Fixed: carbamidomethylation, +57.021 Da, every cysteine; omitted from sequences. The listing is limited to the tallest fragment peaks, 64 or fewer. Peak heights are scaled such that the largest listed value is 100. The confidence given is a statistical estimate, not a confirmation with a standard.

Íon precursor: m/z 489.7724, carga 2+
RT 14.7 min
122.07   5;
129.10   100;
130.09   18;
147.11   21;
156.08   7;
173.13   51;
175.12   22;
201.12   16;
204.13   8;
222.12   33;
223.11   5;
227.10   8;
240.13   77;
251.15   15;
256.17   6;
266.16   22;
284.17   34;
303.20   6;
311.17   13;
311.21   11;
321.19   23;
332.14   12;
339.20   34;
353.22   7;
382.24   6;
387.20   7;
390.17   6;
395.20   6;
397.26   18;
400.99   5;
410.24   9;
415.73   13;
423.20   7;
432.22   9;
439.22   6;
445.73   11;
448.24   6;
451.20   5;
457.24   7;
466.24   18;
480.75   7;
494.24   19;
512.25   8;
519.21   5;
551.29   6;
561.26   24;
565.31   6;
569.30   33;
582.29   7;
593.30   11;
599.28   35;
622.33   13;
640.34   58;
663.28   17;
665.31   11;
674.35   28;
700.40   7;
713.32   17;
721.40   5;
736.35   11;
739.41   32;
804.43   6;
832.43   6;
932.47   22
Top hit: [Gln->pyro-Glu]-QKVAGDLHK (prob. 99%)
Formula: C43H71N13O13
Theoretical neutral mass: 977.5294 Da
Share of listed intensity explained: 55%
Bond coverage: 6 of 8
Taxon: Homo sapiens
Order not fixed by the main ion series: Q1-K2, G5-D6
Fragment annotation: 129.10 [y1-H2O+]; 130.09 [y1-NH3+]; 147.11 [y1+]; 222.12 [b2-H2O+]; 223.11 [b2-NH3+]; 240.13 [b2+]; 251.15 [internal LH]; 266.16 [y2-H2O+]; 284.17 [y2+]; 311.21 [a3+]; 321.19 [b3-H2O+]; 339.20 [b3+]; 382.24 [a4+]; 397.26 [y3+]; 410.24 [b4+]; 423.20 [internal GDLH]; 551.29 [y5-H2O+]; 569.30 [y5+]; 582.29 [b6+]; 622.33 [y6-H2O+]; 640.34 [y6+]; 721.40 [y7-H2O+]; 739.41 [y7+]; 804.43 [a8+]; 832.43 [b8+]

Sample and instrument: Source species: Homo sapiens. Recorded for this sample: clinical group: histologically normal; time: fetal; material: ovary; extract: basic reversed-phase peptide fractionation; method: basic reversed-phase fractionation, LTQ Orbitrap Elite; fraction: 12. Cleaved with trypsin. The spectra were recorded with HCD fragmentation.